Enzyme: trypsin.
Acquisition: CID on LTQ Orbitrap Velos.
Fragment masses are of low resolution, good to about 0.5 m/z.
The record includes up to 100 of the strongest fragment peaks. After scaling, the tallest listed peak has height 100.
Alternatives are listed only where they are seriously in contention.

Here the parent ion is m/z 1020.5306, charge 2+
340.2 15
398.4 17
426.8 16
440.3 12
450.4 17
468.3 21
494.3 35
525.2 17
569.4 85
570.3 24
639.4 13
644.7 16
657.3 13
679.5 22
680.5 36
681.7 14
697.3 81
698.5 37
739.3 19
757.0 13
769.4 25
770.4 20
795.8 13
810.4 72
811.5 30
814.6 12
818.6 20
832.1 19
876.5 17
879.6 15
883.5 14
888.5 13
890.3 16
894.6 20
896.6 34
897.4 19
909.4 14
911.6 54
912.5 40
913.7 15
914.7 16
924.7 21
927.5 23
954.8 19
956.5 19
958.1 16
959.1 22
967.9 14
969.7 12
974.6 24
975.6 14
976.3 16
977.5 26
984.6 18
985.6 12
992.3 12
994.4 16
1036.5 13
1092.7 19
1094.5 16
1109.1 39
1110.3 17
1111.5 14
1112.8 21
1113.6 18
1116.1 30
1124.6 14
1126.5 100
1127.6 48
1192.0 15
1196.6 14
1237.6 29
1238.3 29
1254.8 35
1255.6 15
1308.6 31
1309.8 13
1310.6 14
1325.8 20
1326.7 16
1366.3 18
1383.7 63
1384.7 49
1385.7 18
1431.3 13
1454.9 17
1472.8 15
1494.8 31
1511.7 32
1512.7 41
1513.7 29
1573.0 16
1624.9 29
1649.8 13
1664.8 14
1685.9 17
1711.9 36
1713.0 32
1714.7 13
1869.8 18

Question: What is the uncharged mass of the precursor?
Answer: Subtract 1.00728 from the m/z and multiply the result by 2: 2039.047 Da.

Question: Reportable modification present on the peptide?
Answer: Yes; a heavy SILAC label on K18.

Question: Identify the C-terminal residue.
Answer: Lysine [K].

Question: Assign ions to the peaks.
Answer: [(340.2, "y(3) +NAK(+8)"), (468.3, "y(4) +Q"), (569.4, "y(5) +T"), (697.3, "y(6) +Q"), (810.4, "y(7) +L"), (911.6, "y(8) +T"), (1126.5, "y(10) +NT"), (1254.8, "y(11) +Q"), (1383.7, "y(12) +E"), (1511.7, "y(13) +Q"), (1624.9, "y(14) +L"), (1711.9, "y(15) +S"), (956.5, "y(17)^2 +TV"), (657.3, "b(6)"), (1237.6, "y(11)-NH3"), (639.4, "b(6)-H2O"), (769.4, "b(7)-NH3"), (1325.8, "b(12)-H2O"), (570.3, "y(5) M+1"), (698.5, "y(6) M+1"), (811.5, "y(7) M+1"), (912.5, "y(8) M+1"), (1127.6, "y(10) M+1"), (1255.6, "y(11) M+1"), (1326.7, "b(12)-H2O M+1"), (1384.7, "y(12) M+1"), (1713.0, "y(15) M+1")]

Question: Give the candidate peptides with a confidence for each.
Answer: QTVSLQEQNTTLQTQNAK(+8)
Estimated confidence: 0.99
Close rivals: none

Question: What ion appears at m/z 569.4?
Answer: mz=569.4; ion=y(5); description=the last 5 residues (TQNAK), charge 1+

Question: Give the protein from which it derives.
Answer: Girdin (CCDC88A, Q3V6T2), residues 1089 to 1106.

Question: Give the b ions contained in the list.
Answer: b6.

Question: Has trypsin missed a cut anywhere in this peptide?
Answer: No, none.